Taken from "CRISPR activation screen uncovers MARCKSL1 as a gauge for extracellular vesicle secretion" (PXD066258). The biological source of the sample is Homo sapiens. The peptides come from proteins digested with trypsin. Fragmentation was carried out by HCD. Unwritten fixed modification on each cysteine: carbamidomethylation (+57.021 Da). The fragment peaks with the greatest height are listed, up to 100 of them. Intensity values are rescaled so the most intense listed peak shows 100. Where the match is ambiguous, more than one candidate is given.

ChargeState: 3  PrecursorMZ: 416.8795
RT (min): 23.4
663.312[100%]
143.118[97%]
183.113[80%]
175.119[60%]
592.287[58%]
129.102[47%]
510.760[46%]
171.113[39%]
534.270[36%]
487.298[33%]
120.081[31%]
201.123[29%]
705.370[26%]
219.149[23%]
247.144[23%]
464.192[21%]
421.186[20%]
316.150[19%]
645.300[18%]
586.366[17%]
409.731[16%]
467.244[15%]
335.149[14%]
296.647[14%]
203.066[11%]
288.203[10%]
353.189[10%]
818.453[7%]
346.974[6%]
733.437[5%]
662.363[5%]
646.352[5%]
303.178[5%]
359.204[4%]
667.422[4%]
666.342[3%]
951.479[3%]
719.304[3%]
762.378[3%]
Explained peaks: 175.119 [y1 +R]; 335.149 [y2 +C]; 464.192 [y3 +E]; 592.287 [y4 +K]; 296.647 [y4 2+]; 705.370 [y5 +I]; 353.189 [y5 2+]; 818.453 [y6 +L]; 409.731 [y6 2+]; 467.244 [y7 2+ +D]; 510.760 [y8 2+ +S]; 316.150 [b3 +EVS]; 201.123 [a2]
Proposed peptide: EVSDLIKECR 99%
Modifications: only the fixed ones | Calculated monoisotopic mass: 1247.6180 Da | Explained intensity: 35% | Backbone bonds with an ion: 8 of 9 | Protein: Nuclear pore complex protein Nup205 (NUP205, Q92621) | Protein positions: 216-225 | Species: Homo sapiens | Precursor neutral mass: 1247.617 Da